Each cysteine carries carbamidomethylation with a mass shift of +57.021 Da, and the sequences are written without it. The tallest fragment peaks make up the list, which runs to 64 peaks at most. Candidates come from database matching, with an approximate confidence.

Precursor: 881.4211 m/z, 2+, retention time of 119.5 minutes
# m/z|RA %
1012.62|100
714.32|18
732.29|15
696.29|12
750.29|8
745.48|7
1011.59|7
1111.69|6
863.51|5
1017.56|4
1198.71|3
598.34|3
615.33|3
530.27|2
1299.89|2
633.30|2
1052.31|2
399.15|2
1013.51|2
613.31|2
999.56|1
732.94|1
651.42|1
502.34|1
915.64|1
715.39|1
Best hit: DDMTTSVPGIFAAGDVR[Label:13C(6)15N(4)]
P(correct): 99%
Chemical formula: C68[13C]6H118N16[15N]4O27S
Error: -0.1 ppm
Share of listed intensity explained: 74%
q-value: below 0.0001
Protein match: Thioredoxin reductase (trxB, P66010)
Fragment annotation: 399.15 y3, 598.34 y6, 633.30 b6-H2O, 732.29 b7-H2O, 745.48 y7, 750.29 b7, 999.56 b10-H2O, 1012.62 y10, 1013.51 y10 isotope, 1017.56 b10, 1111.69 y11, 1198.71 y12, 1299.89 y13

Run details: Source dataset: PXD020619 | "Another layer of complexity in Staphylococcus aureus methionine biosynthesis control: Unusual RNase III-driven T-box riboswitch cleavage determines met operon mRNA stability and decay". The sample originates from Staphylococcus aureus subsp. aureus str. Newman. Protease for the digest: trypsin. Peptide fragmentation: CID. Expect fragment mass errors of up to 0.5 m/z.